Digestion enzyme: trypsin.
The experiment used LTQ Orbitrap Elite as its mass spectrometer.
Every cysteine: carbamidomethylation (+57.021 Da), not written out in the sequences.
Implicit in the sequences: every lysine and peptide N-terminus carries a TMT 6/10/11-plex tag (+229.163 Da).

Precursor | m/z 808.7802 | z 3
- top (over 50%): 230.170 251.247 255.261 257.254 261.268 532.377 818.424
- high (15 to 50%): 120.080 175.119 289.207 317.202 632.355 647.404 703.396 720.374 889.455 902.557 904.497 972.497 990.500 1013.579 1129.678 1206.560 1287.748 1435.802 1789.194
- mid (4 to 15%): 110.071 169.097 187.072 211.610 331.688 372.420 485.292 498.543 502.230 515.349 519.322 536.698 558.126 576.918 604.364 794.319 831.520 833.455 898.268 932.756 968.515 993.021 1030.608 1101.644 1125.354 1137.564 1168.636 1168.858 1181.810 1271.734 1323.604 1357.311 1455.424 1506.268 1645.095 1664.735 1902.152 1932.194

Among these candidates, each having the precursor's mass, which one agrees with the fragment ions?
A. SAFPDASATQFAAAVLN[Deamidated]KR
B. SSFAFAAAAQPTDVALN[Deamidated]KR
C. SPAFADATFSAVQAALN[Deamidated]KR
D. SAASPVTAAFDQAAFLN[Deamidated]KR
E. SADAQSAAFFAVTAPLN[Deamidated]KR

Answer: C
Matched fragment ions of the b and y series: 6 for A, 5 for B, 16 for C, 4 for D and 4 for E.

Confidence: high, 99%
Interpreted peaks: y2 532.377, tag ion 230.170, b6 818.424, b8 990.500, immonium F 120.080, b7 889.455, b1 317.202, y10 1287.748, y8 1129.678, b5 703.396, y6 902.557, y3 647.404, b4 632.355, a1 289.207, b8-18 972.497, y7-17 1013.579, y1 175.119, y2-17 515.349, internal PA 169.097, y5 831.520, b3 485.292, a4 604.364, y7 1030.608, b9 1137.564, internal PAFAD 502.230, internal AD 187.072